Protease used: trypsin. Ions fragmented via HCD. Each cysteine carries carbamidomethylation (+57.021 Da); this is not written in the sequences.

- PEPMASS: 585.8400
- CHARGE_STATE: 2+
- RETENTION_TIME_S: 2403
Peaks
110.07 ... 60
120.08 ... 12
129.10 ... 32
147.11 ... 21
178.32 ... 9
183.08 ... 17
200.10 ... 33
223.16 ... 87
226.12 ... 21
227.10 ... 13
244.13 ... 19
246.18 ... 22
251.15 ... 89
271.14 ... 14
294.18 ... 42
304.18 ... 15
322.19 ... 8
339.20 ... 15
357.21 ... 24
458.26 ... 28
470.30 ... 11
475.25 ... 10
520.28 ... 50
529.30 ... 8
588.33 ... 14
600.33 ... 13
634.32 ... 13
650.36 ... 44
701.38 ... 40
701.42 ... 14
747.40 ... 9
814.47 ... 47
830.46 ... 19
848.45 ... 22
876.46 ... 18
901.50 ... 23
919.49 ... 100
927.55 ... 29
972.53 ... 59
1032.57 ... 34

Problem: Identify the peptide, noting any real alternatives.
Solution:
- DKLLTAAPDVK - 0.99

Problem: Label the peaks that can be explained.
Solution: 147.11 [y1]; 246.18 [y2]; 458.26 [y4]; 529.30 [y5]; 600.33 [y6]; 701.38 [y7]; 814.47 [y8]; 927.55 [y9]; 244.13 [b2]; 357.21 [b3]; 470.30 [b4]; 129.10 [y1-H2O]; 226.12 [b2-H2O]; 227.10 [b2-NH3]; 339.20 [b3-H2O]
Likely co-fragmented peptide: HLATINPEFK/2 at m/z 585.32, with 251.15 [b2]; 294.18 [y2]; 322.19 [b3]; 520.28 [y4]; 634.32 [y5]; 650.36 [b6]; 747.40 [y6]; 848.45 [y7]; 876.46 [b8]; 919.49 [y8]; 1032.57 [y9]